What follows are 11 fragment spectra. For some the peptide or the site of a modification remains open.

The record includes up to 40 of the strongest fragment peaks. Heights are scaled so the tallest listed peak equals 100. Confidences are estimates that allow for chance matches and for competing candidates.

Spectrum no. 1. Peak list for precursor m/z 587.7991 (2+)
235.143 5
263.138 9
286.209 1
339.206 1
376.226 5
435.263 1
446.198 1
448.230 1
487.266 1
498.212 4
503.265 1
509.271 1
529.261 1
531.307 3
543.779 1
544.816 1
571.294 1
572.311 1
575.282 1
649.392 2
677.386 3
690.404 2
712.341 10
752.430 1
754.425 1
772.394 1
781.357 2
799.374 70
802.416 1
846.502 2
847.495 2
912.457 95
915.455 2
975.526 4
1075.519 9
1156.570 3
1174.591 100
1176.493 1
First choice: VYISK(+86.04)C(+57.02)YR
ID confidence: highly likely, 90%
What each peak is:
235.143: a2
263.138: b2
376.226: b3
498.212: y3
529.261: y7-18^2+
575.282: internal ISK(+86.04)C(+57.02)
649.392: a5
677.386: b5
712.341: y4
781.357: y5-18
799.374: y5
912.457: y6
1075.519: y7
1174.591: prec

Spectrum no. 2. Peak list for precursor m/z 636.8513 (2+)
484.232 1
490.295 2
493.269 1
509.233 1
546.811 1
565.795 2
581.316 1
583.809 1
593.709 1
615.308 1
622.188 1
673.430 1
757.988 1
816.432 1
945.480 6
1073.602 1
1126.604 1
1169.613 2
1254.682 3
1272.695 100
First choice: IK(+86.04)ELHQQYK
ID confidence: about even, 40%
What each peak is:
816.432: y6
945.480: y7
1126.604: b8
1272.695: prec

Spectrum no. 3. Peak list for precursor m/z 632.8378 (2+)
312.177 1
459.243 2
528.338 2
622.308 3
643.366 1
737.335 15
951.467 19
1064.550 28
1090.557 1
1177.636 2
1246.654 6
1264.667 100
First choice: SIIK(+86.04)DYFHR
ID confidence: highly likely, 90%
What each peak is:
312.177: y2
459.243: y3
528.338: b4
622.308: y4
643.366: b5
737.335: y5
951.467: y6
1064.550: y7
1090.557: b8
1177.636: y8
1264.667: prec

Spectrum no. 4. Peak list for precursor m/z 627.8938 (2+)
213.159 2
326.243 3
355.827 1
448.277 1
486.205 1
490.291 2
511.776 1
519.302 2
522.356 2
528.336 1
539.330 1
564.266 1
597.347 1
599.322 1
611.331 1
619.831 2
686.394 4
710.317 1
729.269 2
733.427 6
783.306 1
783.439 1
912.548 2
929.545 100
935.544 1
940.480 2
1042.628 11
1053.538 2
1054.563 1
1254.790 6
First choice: VLIPVK(+86.04)QFPK
ID confidence: about even, 40%
What each peak is:
213.159: b2
326.243: b3
522.356: b5
733.427: y5
783.439: internal PVK(+86.04)QFP
929.545: y7
1042.628: y8

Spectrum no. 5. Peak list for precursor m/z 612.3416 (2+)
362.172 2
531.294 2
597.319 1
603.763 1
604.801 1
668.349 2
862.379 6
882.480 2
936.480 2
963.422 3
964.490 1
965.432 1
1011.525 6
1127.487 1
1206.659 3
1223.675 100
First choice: LVEK(+86.04)HNEIR
ID confidence: about even, 40%
What each peak is:
531.294: y4
668.349: y5
882.480: y6
936.480: b7
1011.525: y7
1223.675: prec

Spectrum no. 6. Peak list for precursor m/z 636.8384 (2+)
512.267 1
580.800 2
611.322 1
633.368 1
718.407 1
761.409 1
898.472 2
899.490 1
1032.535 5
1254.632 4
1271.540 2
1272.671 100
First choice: FQVHQQK(+86.04)GSK
ID confidence: less likely, 35%
What each peak is:
512.267: b4
633.368: y5
761.409: y6
898.472: y7
1272.671: prec

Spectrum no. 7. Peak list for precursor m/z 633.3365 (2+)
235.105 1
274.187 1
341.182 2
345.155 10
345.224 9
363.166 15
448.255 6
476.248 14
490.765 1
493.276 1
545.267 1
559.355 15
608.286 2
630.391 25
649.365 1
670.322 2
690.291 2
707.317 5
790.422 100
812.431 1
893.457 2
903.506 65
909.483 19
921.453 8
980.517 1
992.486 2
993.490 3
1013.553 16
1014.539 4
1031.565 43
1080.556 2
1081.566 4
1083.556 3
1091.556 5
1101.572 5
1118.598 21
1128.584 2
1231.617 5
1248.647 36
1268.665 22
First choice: FSQIC(+57.02)AK(+86.04)AVR
ID confidence: highly likely, 90%
What each peak is:
235.105: b2
274.187: y2
345.155: b3-18
345.224: y3
363.166: b3
448.255: a4
476.248: b4
559.355: y4
630.391: y5
690.291: b6-17
707.317: b6
790.422: y6
893.457: a7
903.506: y7
921.453: b7
992.486: b8
1014.539: y8-17
1031.565: y8
1091.556: b9
1101.572: y9-17
1118.598: y9

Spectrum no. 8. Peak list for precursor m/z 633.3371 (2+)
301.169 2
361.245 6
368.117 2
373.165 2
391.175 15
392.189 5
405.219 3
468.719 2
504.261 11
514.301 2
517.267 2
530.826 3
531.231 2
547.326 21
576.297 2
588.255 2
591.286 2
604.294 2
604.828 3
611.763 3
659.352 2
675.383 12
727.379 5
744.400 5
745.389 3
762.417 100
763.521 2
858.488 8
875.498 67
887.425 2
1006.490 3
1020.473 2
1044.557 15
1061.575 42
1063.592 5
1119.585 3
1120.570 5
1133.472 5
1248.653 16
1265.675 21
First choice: GFWLSQWK(+86.04)K
ID confidence: highly likely, 85%
What each peak is:
361.245: y2
373.165: b3-18
391.175: b3
504.261: b4
547.326: y3
591.286: b5
604.828: y8^2+
675.383: y4
744.400: y5-18
745.389: y5-17
762.417: y5
875.498: y6
887.425: b7-18
1044.557: y7-17
1061.575: y7
1265.675: prec

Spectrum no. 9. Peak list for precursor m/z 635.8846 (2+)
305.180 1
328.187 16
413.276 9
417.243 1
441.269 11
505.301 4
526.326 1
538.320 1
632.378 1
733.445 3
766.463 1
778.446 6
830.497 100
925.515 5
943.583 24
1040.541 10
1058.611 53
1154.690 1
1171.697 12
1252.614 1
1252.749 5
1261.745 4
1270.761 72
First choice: VIDLRAELK(+86.04)K
ID confidence: less likely, 35%
What each peak is:
328.187: b3
413.276: a4
441.269: b4
830.497: y6
943.583: y7
1058.611: y8
1154.690: y9-17
1171.697: y9
1270.761: prec

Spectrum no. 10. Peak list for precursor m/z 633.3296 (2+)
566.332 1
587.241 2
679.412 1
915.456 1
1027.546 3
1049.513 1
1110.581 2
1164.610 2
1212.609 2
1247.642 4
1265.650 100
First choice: THLK(+86.04)ITDSAGH
ID confidence: about even, 40%
What each peak is:
566.332: b4
587.241: y6
679.412: b5
1027.546: y9
1110.581: b10
1164.610: y10
1265.650: prec

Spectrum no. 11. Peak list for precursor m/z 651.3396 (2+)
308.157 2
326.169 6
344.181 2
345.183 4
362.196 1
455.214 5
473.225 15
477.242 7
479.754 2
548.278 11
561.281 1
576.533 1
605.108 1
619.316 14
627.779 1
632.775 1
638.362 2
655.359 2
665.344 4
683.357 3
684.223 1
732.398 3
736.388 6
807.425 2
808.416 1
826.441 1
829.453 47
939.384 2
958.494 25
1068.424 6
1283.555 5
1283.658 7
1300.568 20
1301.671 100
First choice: EK(+86.04)EPIAASTNR
ID confidence: highly likely, 90%
What each peak is:
326.169: b2-18
344.181: b2
455.214: b3-18
473.225: b3
477.242: y4
479.754: y9^2+
548.278: y5
619.316: y6
665.344: b5-18
683.357: b5
732.398: y7
736.388: b6-18
807.425: b7-18
829.453: y8
958.494: y9
1301.671: prec

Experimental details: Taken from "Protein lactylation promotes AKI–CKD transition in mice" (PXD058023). The specimen is from Mus musculus. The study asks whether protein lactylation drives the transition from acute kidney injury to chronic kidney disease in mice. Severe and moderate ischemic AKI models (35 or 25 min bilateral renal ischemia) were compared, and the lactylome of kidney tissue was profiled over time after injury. Peptides were generated by digestion with trypsin. MS used: timsTOF Pro. Charge deconvolution was applied to those fragments whose charge was readable.